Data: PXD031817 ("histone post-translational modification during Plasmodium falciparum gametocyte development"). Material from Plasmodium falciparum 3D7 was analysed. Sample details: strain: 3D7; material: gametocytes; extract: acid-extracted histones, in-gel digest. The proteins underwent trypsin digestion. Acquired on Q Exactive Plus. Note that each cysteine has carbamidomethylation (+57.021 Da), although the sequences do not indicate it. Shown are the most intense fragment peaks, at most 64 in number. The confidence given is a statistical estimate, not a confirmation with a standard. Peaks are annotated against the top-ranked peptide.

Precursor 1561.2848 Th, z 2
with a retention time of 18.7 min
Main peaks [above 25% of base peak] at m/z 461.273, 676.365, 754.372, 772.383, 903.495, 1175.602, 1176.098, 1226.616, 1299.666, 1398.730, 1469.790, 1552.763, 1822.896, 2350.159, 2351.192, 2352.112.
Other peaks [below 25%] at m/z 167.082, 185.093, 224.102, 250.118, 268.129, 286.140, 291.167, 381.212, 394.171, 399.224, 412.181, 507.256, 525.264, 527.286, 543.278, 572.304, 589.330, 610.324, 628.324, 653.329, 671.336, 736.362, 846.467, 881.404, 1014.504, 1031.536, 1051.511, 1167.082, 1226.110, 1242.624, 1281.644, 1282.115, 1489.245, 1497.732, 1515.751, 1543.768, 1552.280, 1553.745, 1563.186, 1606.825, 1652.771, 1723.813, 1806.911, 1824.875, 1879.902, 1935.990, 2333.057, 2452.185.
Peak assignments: 1299.666 y14, 1552.763 parent-NH3^2+, 1176.098 y26^2+ isotope, 676.365 y7, 461.273 y5, 2350.159 y26, 1822.896 b20, 772.383 b8, 1469.790 y16, 754.372 b8-H2O, 903.495 y10, 1226.616 y27^2+ isotope, 1175.602 y26^2+, 1398.730 y15, 525.264 b6-H2O, 1242.624 y13, 1606.825 y17, 527.286 internal-PSTLQ, 268.129 internal-PST-H2O, 1652.771 b18, 1552.280 parent-H2O^2+, 1489.245 y32^2+, 846.467 y9, 291.167 y3, 1723.813 b19, 543.278 b6, 1806.911 y19, 589.330 y6, 1031.536 y11, 653.329 b7-H2O, 412.181 b5-H2O, 671.336 b7, 1226.110 y27^2+, 1167.082 b26^2+, 286.140 internal-PST, 1281.644 y14-H2O, 399.224 internal-PSTL, 1879.902 b21, 1515.751 b17, 572.304 y6-NH3, 224.102 b3-H2O, 167.082 internal-SP-H2O, 1014.504 y11-NH3, 185.093 internal-SP, 1497.732 b17-H2O
Top candidate: GSPSTLQTPGSSSGASLHAVGPNQGGLSQGLSGK, 0.99
Theoretical neutral mass: 3120.5436 Da
Matched intensity: 79%
Cleavages seen: 18 of 33
Source protein: Parasitophorous vacuole membrane protein S16 (Pfs16, Q6ZMA7)
Protein positions: 38-71
Neutral mass: 3120.555 Da